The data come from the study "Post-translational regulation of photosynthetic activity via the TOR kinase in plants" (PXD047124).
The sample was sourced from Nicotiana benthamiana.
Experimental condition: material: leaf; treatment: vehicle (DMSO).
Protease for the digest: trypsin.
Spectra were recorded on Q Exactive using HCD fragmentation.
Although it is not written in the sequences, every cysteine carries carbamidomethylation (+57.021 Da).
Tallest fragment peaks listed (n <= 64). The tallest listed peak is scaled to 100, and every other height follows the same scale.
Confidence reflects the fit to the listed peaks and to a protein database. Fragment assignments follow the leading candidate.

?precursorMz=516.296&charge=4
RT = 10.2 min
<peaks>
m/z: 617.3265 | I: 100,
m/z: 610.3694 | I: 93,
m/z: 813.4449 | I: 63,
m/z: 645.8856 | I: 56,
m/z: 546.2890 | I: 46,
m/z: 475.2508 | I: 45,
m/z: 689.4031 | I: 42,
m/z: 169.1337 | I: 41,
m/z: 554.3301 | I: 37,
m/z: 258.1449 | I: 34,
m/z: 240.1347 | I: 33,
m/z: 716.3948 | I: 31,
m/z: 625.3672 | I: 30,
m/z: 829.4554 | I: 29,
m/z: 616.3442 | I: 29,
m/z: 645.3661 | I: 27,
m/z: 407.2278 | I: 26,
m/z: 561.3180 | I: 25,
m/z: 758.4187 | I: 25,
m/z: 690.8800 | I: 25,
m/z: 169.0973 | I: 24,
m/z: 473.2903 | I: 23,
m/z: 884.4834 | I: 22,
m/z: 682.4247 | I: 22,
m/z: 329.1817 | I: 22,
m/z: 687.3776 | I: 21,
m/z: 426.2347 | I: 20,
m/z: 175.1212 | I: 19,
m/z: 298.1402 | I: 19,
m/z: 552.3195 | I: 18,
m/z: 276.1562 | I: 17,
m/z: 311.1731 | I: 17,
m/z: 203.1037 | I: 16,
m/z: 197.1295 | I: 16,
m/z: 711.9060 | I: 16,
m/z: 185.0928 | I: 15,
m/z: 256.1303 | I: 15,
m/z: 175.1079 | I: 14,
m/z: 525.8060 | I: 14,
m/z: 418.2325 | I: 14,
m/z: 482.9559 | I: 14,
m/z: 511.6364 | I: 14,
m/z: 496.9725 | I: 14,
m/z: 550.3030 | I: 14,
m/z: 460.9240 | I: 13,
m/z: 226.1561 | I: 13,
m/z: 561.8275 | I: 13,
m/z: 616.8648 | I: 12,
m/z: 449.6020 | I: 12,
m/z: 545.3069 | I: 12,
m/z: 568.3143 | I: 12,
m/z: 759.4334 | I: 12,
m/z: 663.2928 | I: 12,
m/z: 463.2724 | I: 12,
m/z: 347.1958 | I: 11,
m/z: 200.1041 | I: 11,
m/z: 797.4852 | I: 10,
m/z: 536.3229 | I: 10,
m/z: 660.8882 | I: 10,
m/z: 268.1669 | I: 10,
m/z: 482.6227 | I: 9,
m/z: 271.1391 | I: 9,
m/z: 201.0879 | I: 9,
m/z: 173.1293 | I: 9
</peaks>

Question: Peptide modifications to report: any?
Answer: Modifications to report: none.

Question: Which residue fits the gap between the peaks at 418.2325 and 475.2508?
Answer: Taking the difference yields 57.0183, in agreement with glycine (G), residue mass 57.0215.

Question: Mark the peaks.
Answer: 276.1562 y2; 347.1958 y3; 418.2325 y4; 475.2508 y5; 546.2890 y6; 617.3265 y7; 716.3948 y8; 813.4449 y9; 407.2278 y9²⁺; 884.4834 y10; 690.8800 y15²⁺; 460.9240 y15³⁺; 645.3661 y20³⁺; 226.1561 b2; 426.2347 b4; 554.3301 b5; 682.4247 b6; 525.8060 b10²⁺; 625.3672 b12²⁺; 449.6020 b13³⁺; 482.6227 b14³⁺; 258.1449 y2-H2O; 329.1817 y3-H2O; 536.3229 b5-H2O; 169.0973 internal PA; 169.1337 internal PV-CO; 197.1295 internal PV; 200.1041 internal AAG; 201.0879 internal AE; 240.1347 internal PAA; 268.1669 internal APV; 271.1391 internal AAGA; 298.1402 internal PAE; 568.3143 internal PAAEKA; 482.9559 b14³⁺ M+1

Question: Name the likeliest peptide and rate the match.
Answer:
1) KPAEKKPAAEKAPVAAGAAEK (confident)

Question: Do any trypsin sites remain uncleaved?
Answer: missed=2; after K5 and K11.